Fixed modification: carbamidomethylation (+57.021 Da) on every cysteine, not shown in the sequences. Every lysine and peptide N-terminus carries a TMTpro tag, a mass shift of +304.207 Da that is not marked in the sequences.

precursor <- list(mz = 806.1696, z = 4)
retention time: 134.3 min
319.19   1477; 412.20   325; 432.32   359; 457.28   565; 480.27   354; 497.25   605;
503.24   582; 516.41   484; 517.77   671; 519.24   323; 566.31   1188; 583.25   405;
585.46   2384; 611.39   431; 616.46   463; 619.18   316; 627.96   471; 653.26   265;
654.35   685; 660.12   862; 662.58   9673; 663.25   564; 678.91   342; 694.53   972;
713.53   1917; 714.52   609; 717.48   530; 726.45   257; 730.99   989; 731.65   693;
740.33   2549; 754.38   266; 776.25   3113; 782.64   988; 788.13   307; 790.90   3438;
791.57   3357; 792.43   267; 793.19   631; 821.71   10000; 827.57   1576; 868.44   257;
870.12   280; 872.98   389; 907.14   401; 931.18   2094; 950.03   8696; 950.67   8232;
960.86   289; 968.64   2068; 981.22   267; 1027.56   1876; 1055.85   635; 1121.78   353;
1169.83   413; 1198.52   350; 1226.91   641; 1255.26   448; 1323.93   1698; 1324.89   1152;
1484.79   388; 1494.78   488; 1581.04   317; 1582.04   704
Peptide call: KFFVTSCYPCPGPNMNPIALGSR 0.99
Modifications: only the fixed ones
Molecular formula: C132[13C]14H227N33[15N]4O38S3
Calculated mass: 3220.6481 Da
Matched intensity: 57%
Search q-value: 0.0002
From protein: BCAS3 microtubule associated cell migration factor (BCAS3, Q9H6U6)
Protein positions: 216-238
Neutral mass: 3220.649 Da
Peak identities: 319.19 y3, 432.32 y4, 503.24 y5, 516.41 b3(2+), 566.31 b4(2+), 585.46 y11(2+), 616.46 y6, 660.12 b6(2+), 662.58 y13(2+), 713.53 y7, 714.52 y7 isotope, 730.99 b7-H2O(2+), 740.33 b7(2+), 790.90 y15(2+), 821.71 b8(2+), 827.57 y8, 870.12 b9(2+), 950.03 b10(2+), 1255.26 b16(2+), 1323.93 y13, 1324.89 y13 isotope

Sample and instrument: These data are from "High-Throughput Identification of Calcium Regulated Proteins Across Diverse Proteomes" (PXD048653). The sample material stems from Homo sapiens. Sample conditions: strain: HEK293T; material: cell lysate, soluble fraction after heating; treatment: thermal gradient 42-62 °C (PISA). Digestion protease: trypsin. Tandem mass spectra were obtained on Orbitrap Eclipse by means of CID fragmentation. Fragment masses are of low resolution, good to about 0.5 m/z.